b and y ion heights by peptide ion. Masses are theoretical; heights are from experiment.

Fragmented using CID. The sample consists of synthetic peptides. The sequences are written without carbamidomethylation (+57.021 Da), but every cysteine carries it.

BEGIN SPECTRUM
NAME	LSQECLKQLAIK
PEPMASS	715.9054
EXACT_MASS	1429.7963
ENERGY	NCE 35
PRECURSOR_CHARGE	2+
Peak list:
  260.20(1820) (y2+)
  329.18(426) (b3+)
  331.23(1892) (y3+)
  407.28(171) (y7++)
  430.22(223) (b7++)
  444.32(2131) (y4+)
  458.22(1010) (b4+)
  487.30(1025) (y8++)
  494.25(378) (b8++)
  550.79(514) (b9++)
  551.82(1036) (y9++)
  572.38(5239) (y5+)
  586.31(1791) (b10++)
  615.85(4072) (y10++)
  618.26(1745) (b5+)
  642.85(1088) (b11++)
  659.36(9999) (y11++)
  700.47(5029) (y6+)
  731.34(1610) (b6+)
  813.56(3156) (y7+)
  859.43(962) (b7+)
  973.59(6118) (y8+)
  987.49(1568) (b8+)
  1100.58(2351) (b9+)
  1102.63(3852) (y9+)
  1171.61(5722) (b10+)
  1230.69(565) (y10+)
  1284.70(5053) (b11+)
  1317.72(40) (y11+)
END SPECTRUM

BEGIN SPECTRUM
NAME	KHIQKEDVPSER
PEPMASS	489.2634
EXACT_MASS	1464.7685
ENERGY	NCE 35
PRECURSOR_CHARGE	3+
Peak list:
  175.12(945) (y1+)
  190.13(5) (b3++)
  244.63(1630) (y4++)
  254.16(6) (b4++)
  266.16(387) (b2+)
  294.16(205) (y5++)
  304.16(200) (y2+)
  318.20(507) (b5++)
  351.67(17) (y6++)
  379.25(809) (b3+)
  382.72(752) (b6++)
  391.19(659) (y3+)
  416.20(180) (y7++)
  440.24(2730) (b7++)
  480.24(910) (y8++)
  488.25(142) (y4+)
  507.30(519) (b4+)
  538.30(210) (b9++)
  544.27(409) (y9++)
  587.31(1877) (y5+)
  600.81(2722) (y10++)
  635.40(428) (b5+)
  646.34(472) (b11++)
  669.34(9999) (y11++)
  702.34(966) (y6+)
  764.44(32) (b6+)
  831.38(344) (y7+)
  879.47(79) (b7+)
  959.48(143) (y8+)
  978.54(264) (b8+)
  1087.54(223) (y9+)
  1200.62(15) (y10+)
END SPECTRUM

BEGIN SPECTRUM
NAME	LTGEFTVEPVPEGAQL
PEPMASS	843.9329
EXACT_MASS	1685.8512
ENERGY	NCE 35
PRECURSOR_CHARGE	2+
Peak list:
  260.16(152) (y2+)
  272.16(25) (b3+)
  331.20(8) (y3+)
  388.22(98) (y4+)
  401.20(222) (b4+)
  517.26(65) (y5+)
  548.27(267) (b5+)
  614.31(9423) (y6+)
  649.32(374) (b6+)
  713.38(751) (y7+)
  748.39(6830) (b7+)
  810.44(4985) (y8+)
  877.43(2834) (b8+)
  939.48(9921) (y9+)
  974.48(115) (b9+)
  1038.55(387) (y10+)
  1073.55(9999) (b10+)
  1139.59(833) (y11+)
  1170.60(68) (b11+)
  1286.66(396) (y12+)
  1299.65(609) (b12+)
  1356.67(40) (b13+)
  1415.71(29) (y13+)
  1427.71(996) (b14+)
  1472.73(7) (y14+)
  1555.76(39) (b15+)
END SPECTRUM

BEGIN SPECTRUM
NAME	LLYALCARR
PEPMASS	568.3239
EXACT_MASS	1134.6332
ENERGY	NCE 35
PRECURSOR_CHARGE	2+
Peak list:
  175.12(3935) (y1+)
  227.18(3413) (b2+)
  281.65(170) (y4++)
  331.22(469) (y2+)
  338.19(852) (y5++)
  373.71(1793) (y6++)
  390.24(2108) (b3+)
  402.26(873) (y3+)
  455.24(7636) (y7++)
  461.28(1993) (b4+)
  481.27(821) (b8++)
  511.78(4931) (y8++)
  562.29(1616) (y4+)
  574.36(423) (b5+)
  675.37(1340) (y5+)
  734.39(493) (b6+)
  746.41(1351) (y6+)
  805.43(262) (b7+)
  909.47(1352) (y7+)
  961.53(9999) (b8+)
  1022.56(197) (y8+)
END SPECTRUM

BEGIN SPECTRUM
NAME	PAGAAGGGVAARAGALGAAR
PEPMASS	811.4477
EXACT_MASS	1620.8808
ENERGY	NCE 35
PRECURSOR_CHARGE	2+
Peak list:
  226.12(203) (b3+)
  246.16(76) (y2+)
  297.16(3913) (b4+)
  317.19(337) (y3+)
  368.19(3984) (b5+)
  374.21(1537) (y4+)
  425.21(3828) (b6+)
  457.27(468) (y10++)
  482.24(1268) (b7+)
  487.30(1922) (y5+)
  504.27(902) (b13++)
  539.26(4477) (b8+)
  542.32(1030) (y12++)
  558.34(1301) (y6+)
  568.30(1113) (b15++)
  599.34(1030) (y14++)
  615.36(5493) (y7+)
  638.33(3718) (b9+)
  653.35(1661) (b17++)
  663.37(2529) (y16++)
  686.39(9999) (y8+)
  698.89(2167) (y17++)
  709.36(1606) (b10+)
  724.39(4379) (b19++)
  727.40(5219) (y18++)
  762.92(2472) (y19++)
  780.40(3901) (b11+)
  842.50(519) (y9+)
  913.53(293) (y10+)
  936.50(4250) (b12+)
  984.57(961) (y11+)
  1007.54(1753) (b13+)
  1064.56(1019) (b14+)
  1083.64(489) (y12+)
  1135.60(2077) (b15+)
  1140.66(228) (y13+)
  1197.68(415) (y14+)
  1248.68(2802) (b16+)
  1254.70(456) (y15+)
  1305.70(884) (b17+)
  1325.74(151) (y16+)
  1376.74(1492) (b18+)
  1396.78(99) (y17+)
  1447.78(6220) (b19+)
  1453.80(193) (y18+)
  1524.84(129) (y19+)
END SPECTRUM

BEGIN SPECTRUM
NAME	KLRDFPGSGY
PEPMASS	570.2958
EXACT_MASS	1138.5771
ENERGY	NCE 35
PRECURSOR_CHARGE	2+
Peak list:
  182.08(1081) (y1+)
  239.10(808) (y2+)
  242.19(323) (b2+)
  326.13(572) (y3+)
  330.70(30) (b5++)
  379.22(272) (b6++)
  383.16(231) (y4+)
  398.29(634) (b3+)
  407.73(497) (b7++)
  451.25(3994) (b8++)
  480.21(9999) (y5+)
  506.25(106) (y9++)
  513.31(6396) (b4+)
  627.28(5468) (y6+)
  660.38(4802) (b5+)
  742.30(83) (y7+)
  757.44(680) (b6+)
  814.46(1236) (b7+)
  898.41(617) (y8+)
  901.49(516) (b8+)
  958.51(745) (b9+)
  1011.49(1063) (y9+)
END SPECTRUM

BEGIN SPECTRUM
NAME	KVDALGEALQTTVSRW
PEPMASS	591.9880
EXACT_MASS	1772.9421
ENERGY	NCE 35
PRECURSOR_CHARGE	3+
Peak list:
  205.10(622) (y1+)
  228.17(14) (b2+)
  264.16(14) (b5++)
  274.15(32) (y4++)
  324.68(59) (y5++)
  343.20(83) (b3+)
  357.20(99) (b7++)
  361.20(488) (y2+)
  375.20(155) (y6++)
  392.71(155) (b8++)
  414.23(88) (b4+)
  439.23(323) (y7++)
  448.23(1628) (y3+)
  449.26(810) (b9++)
  495.77(76) (y8++)
  513.28(733) (b10++)
  527.32(357) (b5+)
  531.29(48) (y9++)
  547.30(1365) (y4+)
  563.81(676) (b11++)
  584.34(52) (b6+)
  614.33(831) (b12++)
  624.32(109) (y11++)
  648.35(828) (y5+)
  663.87(1083) (b13++)
  680.86(47) (y12++)
  707.38(773) (b14++)
  713.38(297) (b7+)
  749.39(832) (y6+)
  773.90(5) (y14++)
  784.42(705) (b8+)
  785.43(9999) (b15++)
  823.43(27) (y15++)
  877.45(277) (y7+)
  897.50(509) (b9+)
  990.54(17) (y8+)
  1025.56(199) (b10+)
  1061.57(24) (y9+)
  1126.61(30) (b11+)
  1227.66(16) (b12+)
  1326.73(6) (b13+)
END SPECTRUM

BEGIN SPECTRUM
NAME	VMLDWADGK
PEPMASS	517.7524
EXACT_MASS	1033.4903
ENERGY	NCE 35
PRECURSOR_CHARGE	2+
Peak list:
  147.11(31) (y1+)
  204.13(525) (y2+)
  231.12(2895) (b2+)
  319.16(959) (y3+)
  344.20(582) (b3+)
  390.20(1020) (y4+)
  402.70(343) (y7++)
  459.23(884) (b4+)
  468.22(482) (y8++)
  576.28(826) (y5+)
  645.31(580) (b5+)
  691.30(2030) (y6+)
  716.34(764) (b6+)
  804.39(9999) (y7+)
  831.37(574) (b7+)
  888.39(177) (b8+)
  935.43(549) (y8+)
END SPECTRUM

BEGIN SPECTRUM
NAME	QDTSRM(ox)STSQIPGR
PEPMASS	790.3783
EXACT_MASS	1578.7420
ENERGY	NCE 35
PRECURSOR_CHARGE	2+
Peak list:
  329.19(158) (y3+)
  345.14(11) (b3+)
  411.67(2) (b7++)
  432.17(2) (b4+)
  442.28(48) (y4+)
  462.20(9) (b8++)
  570.34(39) (y5+)
  588.27(44) (b5+)
  618.31(40) (y11++)
  626.29(6) (b11++)
  657.37(38) (y6+)
  668.84(1581) (y12++)
  703.32(24) (b13++)
  726.35(169) (y13++)
  735.31(61) (b6+)
  758.42(9999) (y7+)
  822.34(6) (b7+)
  845.45(82) (y8+)
  923.39(7) (b8+)
  992.48(62) (y9+)
  1010.42(2) (b9+)
  1138.48(24) (b10+)
  1235.62(20) (y11+)
  1251.56(153) (b11+)
  1405.64(19) (b13+)
  1451.69(3) (y13+)
END SPECTRUM

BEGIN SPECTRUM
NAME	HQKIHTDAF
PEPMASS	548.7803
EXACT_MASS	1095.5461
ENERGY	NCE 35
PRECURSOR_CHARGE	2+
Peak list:
  166.09(622) (y1+)
  237.12(578) (y2+)
  266.12(1710) (b2+)
  322.68(687) (b5++)
  352.15(154) (y3+)
  352.17(154) (y6++)
  373.21(345) (b6++)
  394.22(289) (b3+)
  430.72(5732) (b7++)
  466.24(9999) (b8++)
  480.25(1185) (y8++)
  507.30(846) (b4+)
  590.26(1582) (y5+)
  644.36(1158) (b5+)
  745.41(788) (b6+)
  831.44(2966) (y7+)
  860.44(99) (b7+)
  931.47(695) (b8+)
  959.49(1222) (y8+)
END SPECTRUM

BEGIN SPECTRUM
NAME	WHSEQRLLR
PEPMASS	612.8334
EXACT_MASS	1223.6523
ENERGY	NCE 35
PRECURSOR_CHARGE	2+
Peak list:
  175.12(1439) (y1+)
  279.20(297) (y4++)
  288.20(577) (y2+)
  324.15(9999) (b2+)
  334.64(423) (b5++)
  343.23(856) (y5++)
  401.29(2124) (y3+)
  411.18(1171) (b3+)
  412.69(591) (b6++)
  451.26(1560) (y7++)
  469.24(888) (b7++)
  519.79(4030) (y8++)
  525.78(1910) (b8++)
  540.22(3086) (b4+)
  557.39(892) (y4+)
  668.28(2749) (b5+)
  685.45(6225) (y5+)
  814.49(1067) (y6+)
  824.38(1760) (b6+)
  901.52(3139) (y7+)
  937.46(975) (b7+)
  1038.58(174) (y8+)
  1050.55(7138) (b8+)
END SPECTRUM

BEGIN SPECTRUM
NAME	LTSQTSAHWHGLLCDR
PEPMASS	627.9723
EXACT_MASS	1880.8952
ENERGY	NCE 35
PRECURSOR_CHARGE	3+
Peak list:
  175.12(4) (y1+)
  215.14(342) (b2+)
  225.59(40) (y3++)
  282.13(49) (y4++)
  290.15(66) (y2+)
  302.17(67) (b3+)
  367.19(85) (y6++)
  430.23(103) (b4+)
  435.72(409) (y7++)
  450.18(220) (y3+)
  531.28(305) (b5+)
  563.26(865) (y4+)
  575.28(904) (b10++)
  597.29(1395) (y9++)
  632.80(53) (y10++)
  660.33(243) (b12++)
  676.32(2270) (y11++)
  676.34(2270) (y5+)
  689.35(213) (b7+)
  716.87(315) (b13++)
  726.84(2397) (y12++)
  733.37(1193) (y6+)
  790.87(1251) (y13++)
  796.89(48) (b14++)
  826.41(533) (b8+)
  834.39(9999) (y14++)
  854.40(1468) (b15++)
  870.43(377) (y7+)
  884.91(2258) (y15++)
  1012.48(88) (b9+)
  1056.50(157) (y8+)
  1149.54(26) (b10+)
  1193.56(57) (y9+)
  1264.60(8) (y10+)
  1319.65(2) (b12+)
  1351.63(6) (y11+)
  1452.68(9) (y12+)
END SPECTRUM